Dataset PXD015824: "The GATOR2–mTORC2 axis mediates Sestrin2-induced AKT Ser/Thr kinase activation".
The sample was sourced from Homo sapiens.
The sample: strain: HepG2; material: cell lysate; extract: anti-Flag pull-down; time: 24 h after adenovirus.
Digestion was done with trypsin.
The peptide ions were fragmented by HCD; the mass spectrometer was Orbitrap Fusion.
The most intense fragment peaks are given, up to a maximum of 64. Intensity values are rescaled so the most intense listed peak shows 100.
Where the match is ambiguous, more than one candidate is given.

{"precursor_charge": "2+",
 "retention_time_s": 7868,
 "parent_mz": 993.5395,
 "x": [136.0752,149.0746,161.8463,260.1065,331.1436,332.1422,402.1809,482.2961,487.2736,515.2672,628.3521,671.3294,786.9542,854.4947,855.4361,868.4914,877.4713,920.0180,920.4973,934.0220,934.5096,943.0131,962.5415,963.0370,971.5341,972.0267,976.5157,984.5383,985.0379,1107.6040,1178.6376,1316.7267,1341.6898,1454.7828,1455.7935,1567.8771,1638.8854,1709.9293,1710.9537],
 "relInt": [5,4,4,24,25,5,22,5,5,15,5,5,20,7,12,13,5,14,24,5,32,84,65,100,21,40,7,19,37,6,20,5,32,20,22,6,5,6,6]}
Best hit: MQAALLYALRAITRYMT (0.99)
Modifications: none; Calculated monoisotopic mass: 1985.0591 Da; Precursor mass error: +2.7 ppm; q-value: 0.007; Source protein: Sestrin-2 (SESN2, P58004); Taxon: Homo sapiens; Observed mass: 1985.064 Da; Residues the ladder does not order: M1-Q2, Y7-R10, A11-I12, T13-R14
Matched peaks: {"parent-NH3^2": 985.0379, "y11-NH3": 1341.6898, "b3": 331.1436, "b2": 260.1065, "b4": 402.1809, "y12-NH3 isotope": 1455.7935, "y10-NH3": 1178.6376, "b14^2": 786.9542, "y12-NH3": 1454.7828, "parent-H2O^2": 984.5383, "b5": 515.2672, "b15^2": 868.4914, "y7": 855.4361, "y13-NH3": 1567.8771, "y15-NH3": 1709.9293, "y9-NH3": 1107.6040, "b16^2": 934.0220, "y14-NH3": 1638.8854, "a5": 487.2736, "b6": 628.3521, "y5": 671.3294, "imm. Y": 136.0752}